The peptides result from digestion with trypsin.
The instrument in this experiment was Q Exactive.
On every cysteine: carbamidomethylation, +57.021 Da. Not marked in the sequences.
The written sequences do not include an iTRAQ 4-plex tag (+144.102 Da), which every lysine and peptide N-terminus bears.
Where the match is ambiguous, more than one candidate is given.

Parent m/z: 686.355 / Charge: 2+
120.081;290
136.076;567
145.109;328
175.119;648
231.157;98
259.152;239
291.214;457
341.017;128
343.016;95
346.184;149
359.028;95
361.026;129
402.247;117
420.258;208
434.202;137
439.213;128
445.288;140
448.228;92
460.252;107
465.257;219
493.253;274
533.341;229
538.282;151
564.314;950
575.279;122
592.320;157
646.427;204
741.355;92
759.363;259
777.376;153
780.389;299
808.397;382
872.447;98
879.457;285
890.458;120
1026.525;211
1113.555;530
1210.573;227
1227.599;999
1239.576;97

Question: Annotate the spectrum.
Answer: 120.081 is imm. F | 145.109 is cleaved tag | 175.119 is y1 | 231.157 is a1 | 259.152 is b1 | 346.184 is b2 | 434.202 is y3-NH3 | 465.257 is a3 | 493.253 is b3 | 564.314 is y4 | 592.320 is b4 | 780.389 is y6 | 808.397 is b6 | 879.457 is y7 | 1026.525 is y8 | 1113.555 is y9

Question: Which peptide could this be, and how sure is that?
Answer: NSFVTDIFER
Estimated confidence: 99%

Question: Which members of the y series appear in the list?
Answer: y1, y4, y6, y7, y8 and y9.

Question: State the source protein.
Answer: Histone H2B type 1-A (H2bc1, P70696), residues 65 to 74.

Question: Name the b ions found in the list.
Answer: b1, b2, b3, b4 and b6.